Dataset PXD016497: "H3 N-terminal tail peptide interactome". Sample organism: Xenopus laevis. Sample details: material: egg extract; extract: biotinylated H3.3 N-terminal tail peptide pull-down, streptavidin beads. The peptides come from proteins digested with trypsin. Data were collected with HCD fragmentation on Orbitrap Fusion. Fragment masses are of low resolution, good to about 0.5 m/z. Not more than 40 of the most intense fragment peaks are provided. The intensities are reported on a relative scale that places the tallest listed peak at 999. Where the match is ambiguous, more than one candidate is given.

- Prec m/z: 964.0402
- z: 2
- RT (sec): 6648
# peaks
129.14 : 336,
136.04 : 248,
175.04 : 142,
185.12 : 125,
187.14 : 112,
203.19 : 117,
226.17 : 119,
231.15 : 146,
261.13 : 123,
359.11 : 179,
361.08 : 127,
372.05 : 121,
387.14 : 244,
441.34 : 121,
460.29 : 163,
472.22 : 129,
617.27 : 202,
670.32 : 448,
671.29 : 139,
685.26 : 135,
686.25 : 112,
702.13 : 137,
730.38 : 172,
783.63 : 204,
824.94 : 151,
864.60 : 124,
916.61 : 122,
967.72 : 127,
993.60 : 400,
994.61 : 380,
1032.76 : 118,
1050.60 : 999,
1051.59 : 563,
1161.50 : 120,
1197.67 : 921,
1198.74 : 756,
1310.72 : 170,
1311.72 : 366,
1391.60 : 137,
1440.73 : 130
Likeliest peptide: VMQEEIFGPLLPIVSVR (99%)
PTMs: none | Molecular formula: C89H147N21O24S | Precursor mass error: +0.5 ppm | Explained intensity: 62% | Bond coverage: 11 of 16 | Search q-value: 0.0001
Marked peaks:
y1 175.04
a2 203.19
b2 231.15
b3 359.11
y3 361.08
y4 460.29
b5 617.27
y6 670.32
y6 M+1 671.29
a6 702.13
b6 730.38
y7 783.63
y9 993.60
y10 1050.60
y10 M+1 1051.59
y11 1197.67
y11 M+1 1198.74
y12 1310.72